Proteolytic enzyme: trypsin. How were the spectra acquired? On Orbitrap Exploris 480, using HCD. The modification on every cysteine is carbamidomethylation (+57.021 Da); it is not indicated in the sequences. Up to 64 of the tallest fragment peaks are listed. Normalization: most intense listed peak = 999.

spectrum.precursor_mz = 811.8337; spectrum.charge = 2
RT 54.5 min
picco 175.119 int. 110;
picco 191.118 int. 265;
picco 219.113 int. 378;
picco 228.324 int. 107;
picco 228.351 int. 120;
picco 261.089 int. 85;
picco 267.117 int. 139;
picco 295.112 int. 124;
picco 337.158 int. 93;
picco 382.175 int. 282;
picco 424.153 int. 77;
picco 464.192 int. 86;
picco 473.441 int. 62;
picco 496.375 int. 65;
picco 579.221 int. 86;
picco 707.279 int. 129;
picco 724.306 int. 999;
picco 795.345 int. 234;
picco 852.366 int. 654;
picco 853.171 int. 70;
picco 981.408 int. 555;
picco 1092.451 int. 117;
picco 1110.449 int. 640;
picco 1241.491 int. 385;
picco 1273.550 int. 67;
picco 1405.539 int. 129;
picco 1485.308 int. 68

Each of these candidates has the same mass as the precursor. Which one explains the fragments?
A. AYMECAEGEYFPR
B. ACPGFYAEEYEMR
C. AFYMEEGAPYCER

Pick C, AFYMEEGAPYCER. The number of matched b and y ions is 1 for A, 2 for B and 10 for C.

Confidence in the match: 99%
Marked peaks:
y5: 724.306
y7: 852.366
y9: 1110.449
y8: 981.408
y10: 1241.491
b2: 219.113
b3: 382.175
a2: 191.118
y6: 795.345
internal-YM-CO: 267.117
y5-NH3: 707.279
internal-YM: 295.112
y1: 175.119
y3: 464.192
internal-ME: 261.089
internal-YME: 424.153